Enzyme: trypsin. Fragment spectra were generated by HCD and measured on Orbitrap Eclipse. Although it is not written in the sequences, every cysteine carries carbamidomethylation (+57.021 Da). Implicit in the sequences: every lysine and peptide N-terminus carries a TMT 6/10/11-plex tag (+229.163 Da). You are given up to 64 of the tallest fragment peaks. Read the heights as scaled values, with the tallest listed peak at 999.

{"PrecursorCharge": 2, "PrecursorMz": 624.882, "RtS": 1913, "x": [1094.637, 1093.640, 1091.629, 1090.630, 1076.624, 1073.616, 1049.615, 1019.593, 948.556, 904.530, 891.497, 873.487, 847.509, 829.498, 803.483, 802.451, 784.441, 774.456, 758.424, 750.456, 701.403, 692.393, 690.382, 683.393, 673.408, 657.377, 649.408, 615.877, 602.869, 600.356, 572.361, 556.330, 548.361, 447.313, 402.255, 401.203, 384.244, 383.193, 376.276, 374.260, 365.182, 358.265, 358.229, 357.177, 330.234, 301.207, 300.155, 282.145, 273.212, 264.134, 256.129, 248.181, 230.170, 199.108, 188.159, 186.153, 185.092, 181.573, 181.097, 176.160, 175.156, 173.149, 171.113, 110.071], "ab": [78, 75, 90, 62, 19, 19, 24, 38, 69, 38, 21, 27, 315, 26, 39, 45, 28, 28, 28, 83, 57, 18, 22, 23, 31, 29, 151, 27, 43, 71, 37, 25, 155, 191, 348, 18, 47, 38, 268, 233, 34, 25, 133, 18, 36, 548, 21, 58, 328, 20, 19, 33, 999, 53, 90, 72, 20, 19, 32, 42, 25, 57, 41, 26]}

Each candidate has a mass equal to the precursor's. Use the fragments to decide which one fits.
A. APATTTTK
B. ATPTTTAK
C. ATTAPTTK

Best fit: B
The counts of b and y ions that match are 4 for A, 13 for B and 6 for C.

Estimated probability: 99%
Matched peaks:
376.276  y1
447.313  y2
548.361  y3
649.408  y4
750.456  y5
847.509  y6
948.556  y7
301.207  b1
402.255  b2
600.356  b4
701.403  b5
802.451  b6
873.487  b7
358.265  y1-H2O
829.498  y6-H2O
384.244  b2-H2O
683.393  b5-H2O
784.441  b6-H2O
273.212  a1
374.260  a2
572.361  a4
673.408  a5
774.456  a6
615.877  precursor-H2O++
171.113  int. TP-CO
181.097  int. TP-H2O
199.108  int. TP
282.145  int. TPT-H2O
300.155  int. TPT
401.203  int. TPTT
230.170  intact tag